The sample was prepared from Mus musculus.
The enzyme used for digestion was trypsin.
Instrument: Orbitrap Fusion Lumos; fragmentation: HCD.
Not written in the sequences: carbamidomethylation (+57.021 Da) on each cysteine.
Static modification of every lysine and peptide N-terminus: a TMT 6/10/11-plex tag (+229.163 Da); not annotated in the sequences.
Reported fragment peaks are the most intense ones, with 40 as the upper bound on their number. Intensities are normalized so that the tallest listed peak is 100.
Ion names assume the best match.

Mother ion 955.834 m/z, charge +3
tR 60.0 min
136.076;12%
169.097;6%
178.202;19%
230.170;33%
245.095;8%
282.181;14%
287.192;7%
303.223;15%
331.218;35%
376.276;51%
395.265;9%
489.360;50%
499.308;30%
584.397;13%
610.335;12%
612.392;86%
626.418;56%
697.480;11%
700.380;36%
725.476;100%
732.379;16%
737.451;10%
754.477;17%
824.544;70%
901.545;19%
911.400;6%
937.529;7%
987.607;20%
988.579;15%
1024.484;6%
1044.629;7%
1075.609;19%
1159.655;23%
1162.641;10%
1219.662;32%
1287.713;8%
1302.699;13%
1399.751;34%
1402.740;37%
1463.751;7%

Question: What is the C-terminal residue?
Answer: That is lysine (K).

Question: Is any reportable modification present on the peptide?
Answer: Yes. To report: oxidation on M13.

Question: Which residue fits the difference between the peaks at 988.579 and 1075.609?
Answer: The difference is 87.030, which corresponds to serine (S), residue mass 87.032.

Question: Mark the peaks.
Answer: 376.276: y1 +K, 489.360: y2 +L, 626.418: y3 +H, 754.477: y4 +Q, 901.545: y5 +F, 988.579: y6 +S, 1075.609: y7 +S, 1162.641: y8 +S, 1219.662: y9 +G, 610.335: y9²⁺, 1463.751: y11 +PM[Oxidation], 732.379: y11²⁺, 331.218: b1 +T, 499.308: b3 +PA, 612.392: b4 +L, 725.476: b5 +I, 824.544: b6 +V, 987.607: b7 +Y, 1044.629: b8 +G, 1159.655: b9 +D, 1287.713: b10 +Q, 1402.740: b11 +D, 737.451: y4-NH3, 1302.699: y10-CH4SO, 1399.751: y11-CH4SO, 700.380: y11-CH4SO²⁺, 303.223: a1, 584.397: a4, 697.480: a5, 169.097: int. PA, 245.095: int. PM[Oxidation], 282.181: int. PAL, 395.265: int. PALI, 136.076: imm Y, 230.170: intact tag

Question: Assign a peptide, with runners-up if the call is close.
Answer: TPALIVYGDQDPM[Oxidation]GSSSFQHLK (99%)

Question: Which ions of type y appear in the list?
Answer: y1, y2, y3, y4, y5, y6, y7, y8, y9 and y11.